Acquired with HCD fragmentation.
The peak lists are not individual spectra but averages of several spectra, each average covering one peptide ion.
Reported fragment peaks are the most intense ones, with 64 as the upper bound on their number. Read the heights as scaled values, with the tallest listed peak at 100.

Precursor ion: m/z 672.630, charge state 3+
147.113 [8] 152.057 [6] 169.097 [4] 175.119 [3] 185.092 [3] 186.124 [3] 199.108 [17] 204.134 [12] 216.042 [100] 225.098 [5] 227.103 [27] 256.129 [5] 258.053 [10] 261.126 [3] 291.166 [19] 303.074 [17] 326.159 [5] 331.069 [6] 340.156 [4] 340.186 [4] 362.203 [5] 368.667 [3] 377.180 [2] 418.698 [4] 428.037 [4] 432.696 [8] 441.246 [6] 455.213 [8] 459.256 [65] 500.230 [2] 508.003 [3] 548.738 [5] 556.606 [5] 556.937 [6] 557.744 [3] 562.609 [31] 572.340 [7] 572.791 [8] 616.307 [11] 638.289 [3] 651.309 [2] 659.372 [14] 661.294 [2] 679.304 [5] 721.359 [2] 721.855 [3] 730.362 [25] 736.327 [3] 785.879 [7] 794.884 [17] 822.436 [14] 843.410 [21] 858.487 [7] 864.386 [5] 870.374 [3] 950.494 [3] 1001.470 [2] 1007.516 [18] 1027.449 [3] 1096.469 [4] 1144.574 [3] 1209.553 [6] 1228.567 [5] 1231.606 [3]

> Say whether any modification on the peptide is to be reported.
Yes. Modification entry: phosphorylation on S2.

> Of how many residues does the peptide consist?
Number of residues: 18.

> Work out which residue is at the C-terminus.
Lysine [K].

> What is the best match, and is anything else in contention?
#1 YS[Phospho]PELDSHGQYSLPASGK: confident, 99%

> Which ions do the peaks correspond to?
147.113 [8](y1) 152.057 [6](?) 169.097 [4](int(PA)) 175.119 [3](?) 185.092 [3](?) 186.124 [3](y2-H2O) 199.108 [17](int(PE-CO)) 204.134 [12](y2) 216.042 [100](?) 225.098 [5](int(SH)) 227.103 [27](int(PE)) 256.129 [5](int(PAS)) 258.053 [10](?) 261.126 [3](?) 291.166 [19](y3) 303.074 [17](a2) 326.159 [5](?) 331.069 [6](b2) 340.156 [4](?) 340.186 [4](int(PEL)) 362.203 [5](y4) 368.667 [3](?) 377.180 [2](?) 418.698 [4](?) 428.037 [4](?) 432.696 [8](?) 441.246 [6](y5-H2O) 455.213 [8](int(PELD)) 459.256 [65](y5) 500.230 [2](?) 508.003 [3](?) 548.738 [5](b10-H3PO4^2) 556.606 [5](?) 556.937 [6](?) 557.744 [3](?) 562.609 [31](y16^3) 572.340 [7](y6) 572.791 [8](y11^2) 616.307 [11](y12^2) 638.289 [3](?) 651.309 [2](?) 659.372 [14](y7) 661.294 [2](?) 679.304 [5](int(PELDSH)) 721.359 [2](y14-H2O^2) 721.855 [3](y14-NH3^2) 730.362 [25](y14^2) 736.327 [3](?) 785.879 [7](y15-H2O^2) 794.884 [17](y15^2) 822.436 [14](y8) 843.410 [21](y16^2) 858.487 [7](?) 864.386 [5](?) 870.374 [3](?) 950.494 [3](y9) 1001.470 [2](?) 1007.516 [18](y10) 1027.449 [3](?) 1096.469 [4](b10-H3PO4) 1144.574 [3](y11) 1209.553 [6](?) 1228.567 [5](?) 1231.606 [3](y12)